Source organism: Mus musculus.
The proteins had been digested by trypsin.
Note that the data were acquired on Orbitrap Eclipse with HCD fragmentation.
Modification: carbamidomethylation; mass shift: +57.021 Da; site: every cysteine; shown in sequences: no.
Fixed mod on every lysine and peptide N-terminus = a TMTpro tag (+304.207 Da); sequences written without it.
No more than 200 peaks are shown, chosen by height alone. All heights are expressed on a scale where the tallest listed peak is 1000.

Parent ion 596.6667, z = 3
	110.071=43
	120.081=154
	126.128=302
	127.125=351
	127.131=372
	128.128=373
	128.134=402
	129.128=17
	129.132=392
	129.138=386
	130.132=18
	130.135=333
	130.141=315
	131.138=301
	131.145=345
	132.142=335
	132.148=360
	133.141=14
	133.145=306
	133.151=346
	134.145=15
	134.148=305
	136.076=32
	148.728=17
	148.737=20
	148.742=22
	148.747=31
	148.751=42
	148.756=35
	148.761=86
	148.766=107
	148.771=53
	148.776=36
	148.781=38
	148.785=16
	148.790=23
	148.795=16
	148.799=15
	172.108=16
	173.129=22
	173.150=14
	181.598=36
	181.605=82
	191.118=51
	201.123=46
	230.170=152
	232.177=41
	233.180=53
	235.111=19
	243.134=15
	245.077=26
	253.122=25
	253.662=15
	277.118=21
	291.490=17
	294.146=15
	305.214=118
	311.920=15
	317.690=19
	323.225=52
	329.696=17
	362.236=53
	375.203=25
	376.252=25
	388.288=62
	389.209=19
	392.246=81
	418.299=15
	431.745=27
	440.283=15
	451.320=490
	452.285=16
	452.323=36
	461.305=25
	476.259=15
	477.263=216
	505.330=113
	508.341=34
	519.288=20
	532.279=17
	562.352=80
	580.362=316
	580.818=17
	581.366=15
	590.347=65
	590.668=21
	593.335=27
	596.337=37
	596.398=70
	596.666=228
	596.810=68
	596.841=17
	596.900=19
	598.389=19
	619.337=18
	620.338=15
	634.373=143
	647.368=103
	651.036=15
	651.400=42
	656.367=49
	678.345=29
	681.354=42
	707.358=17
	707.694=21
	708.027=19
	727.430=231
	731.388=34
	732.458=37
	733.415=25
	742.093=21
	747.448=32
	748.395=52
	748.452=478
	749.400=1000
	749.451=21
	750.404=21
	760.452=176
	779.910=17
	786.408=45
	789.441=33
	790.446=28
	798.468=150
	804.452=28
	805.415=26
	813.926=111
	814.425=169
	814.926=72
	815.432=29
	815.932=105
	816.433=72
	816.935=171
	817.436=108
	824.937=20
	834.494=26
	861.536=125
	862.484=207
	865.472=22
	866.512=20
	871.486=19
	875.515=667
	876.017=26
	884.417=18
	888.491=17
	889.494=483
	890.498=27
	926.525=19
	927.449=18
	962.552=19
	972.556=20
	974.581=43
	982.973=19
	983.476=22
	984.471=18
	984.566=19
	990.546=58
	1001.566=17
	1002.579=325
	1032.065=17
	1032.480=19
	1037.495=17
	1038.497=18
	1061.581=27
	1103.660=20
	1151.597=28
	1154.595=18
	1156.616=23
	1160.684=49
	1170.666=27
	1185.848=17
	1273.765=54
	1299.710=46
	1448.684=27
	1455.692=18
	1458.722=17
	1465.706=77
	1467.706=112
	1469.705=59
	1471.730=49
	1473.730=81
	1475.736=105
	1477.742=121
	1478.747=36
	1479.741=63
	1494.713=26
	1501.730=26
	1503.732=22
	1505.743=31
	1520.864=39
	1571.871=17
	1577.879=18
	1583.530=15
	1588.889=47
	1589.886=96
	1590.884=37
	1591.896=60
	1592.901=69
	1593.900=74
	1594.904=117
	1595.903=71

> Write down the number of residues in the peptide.
The peptide has 10 residues.

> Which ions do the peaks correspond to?
m/z 451.320: y1 +K
m/z 580.362: y2 +E
m/z 727.430: y3 +F
m/z 798.468: y4 +A
m/z 926.525: y5 +Q
m/z 392.246: b1 +S
m/z 505.330: b2 +L
m/z 634.373: b3 +E
m/z 749.400: b4 +D
m/z 862.484: b5 +I
m/z 990.546: b6 +Q
m/z 1061.581: b7 +A
m/z 562.352: y2-H2O
m/z 731.388: b4-H2O
m/z 834.494: a5
m/z 962.552: a6
m/z 590.668: p-H2O 3+
m/z 120.081: immonium F
m/z 305.214: intact tag
m/z 126.128: reporter ion
m/z 127.125: reporter ion
m/z 127.131: reporter ion
m/z 128.128: reporter ion
m/z 128.134: reporter ion
m/z 129.128: reporter ion
m/z 129.132: reporter ion
m/z 129.138: reporter ion
m/z 130.132: reporter ion
m/z 130.135: reporter ion
m/z 130.141: reporter ion
m/z 131.138: reporter ion
m/z 131.145: reporter ion
m/z 132.142: reporter ion
m/z 132.148: reporter ion
m/z 133.141: reporter ion
m/z 133.145: reporter ion
m/z 133.151: reporter ion
m/z 134.145: reporter ion
m/z 134.148: reporter ion
m/z 452.323: y1 13C
m/z 581.366: y2 13C
m/z 750.404: b4 13C

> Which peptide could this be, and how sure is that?
SLEDIQAFEK
Assignment confidence: fairly high, 90%

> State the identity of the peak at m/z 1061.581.
Assignment for m/z 1061.581: b7, i.e. the first 7 residues (SLEDIQA), charge 1+.

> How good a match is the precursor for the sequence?
The calculated m/z is 596.6727, so the error is -10.0 ppm.